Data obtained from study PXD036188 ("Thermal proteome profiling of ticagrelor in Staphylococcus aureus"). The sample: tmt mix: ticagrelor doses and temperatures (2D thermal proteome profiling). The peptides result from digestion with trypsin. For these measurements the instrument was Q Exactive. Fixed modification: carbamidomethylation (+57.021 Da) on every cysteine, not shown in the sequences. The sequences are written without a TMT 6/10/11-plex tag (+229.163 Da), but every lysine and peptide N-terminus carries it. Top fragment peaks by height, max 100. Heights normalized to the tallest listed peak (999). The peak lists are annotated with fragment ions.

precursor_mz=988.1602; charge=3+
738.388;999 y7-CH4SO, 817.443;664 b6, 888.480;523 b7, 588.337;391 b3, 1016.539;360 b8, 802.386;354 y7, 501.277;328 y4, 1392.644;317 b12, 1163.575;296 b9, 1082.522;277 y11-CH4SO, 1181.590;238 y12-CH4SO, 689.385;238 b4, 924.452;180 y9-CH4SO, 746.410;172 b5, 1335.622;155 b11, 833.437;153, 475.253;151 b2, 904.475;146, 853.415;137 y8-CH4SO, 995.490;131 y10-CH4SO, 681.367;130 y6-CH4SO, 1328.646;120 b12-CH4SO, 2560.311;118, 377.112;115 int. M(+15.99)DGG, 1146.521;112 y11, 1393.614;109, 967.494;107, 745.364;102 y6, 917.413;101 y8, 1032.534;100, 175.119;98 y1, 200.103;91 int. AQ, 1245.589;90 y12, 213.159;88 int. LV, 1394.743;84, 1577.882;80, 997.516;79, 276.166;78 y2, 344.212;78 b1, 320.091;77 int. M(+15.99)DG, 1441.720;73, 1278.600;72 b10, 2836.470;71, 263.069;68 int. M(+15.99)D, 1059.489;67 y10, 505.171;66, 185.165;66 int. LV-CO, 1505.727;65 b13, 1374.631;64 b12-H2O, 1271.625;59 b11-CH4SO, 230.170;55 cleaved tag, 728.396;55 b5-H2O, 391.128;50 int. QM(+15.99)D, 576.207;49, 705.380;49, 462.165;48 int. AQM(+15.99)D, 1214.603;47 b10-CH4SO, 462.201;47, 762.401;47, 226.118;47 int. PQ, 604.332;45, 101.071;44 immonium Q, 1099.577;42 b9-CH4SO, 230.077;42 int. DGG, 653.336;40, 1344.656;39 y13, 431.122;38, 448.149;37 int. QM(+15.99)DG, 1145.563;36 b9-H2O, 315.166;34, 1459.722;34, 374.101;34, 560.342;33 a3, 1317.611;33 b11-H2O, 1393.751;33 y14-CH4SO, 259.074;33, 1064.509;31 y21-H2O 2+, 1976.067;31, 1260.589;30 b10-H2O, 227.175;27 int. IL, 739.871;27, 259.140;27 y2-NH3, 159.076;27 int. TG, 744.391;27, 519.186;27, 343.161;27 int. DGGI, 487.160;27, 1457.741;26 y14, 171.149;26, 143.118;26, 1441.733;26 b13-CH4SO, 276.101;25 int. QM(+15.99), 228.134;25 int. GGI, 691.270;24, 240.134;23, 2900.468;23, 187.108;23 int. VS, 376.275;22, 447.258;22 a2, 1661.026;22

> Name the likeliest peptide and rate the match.
NMITGAAQM(+15.99)DGGILVVSAADGPM(+15.99)PQTR (confidence 0.99)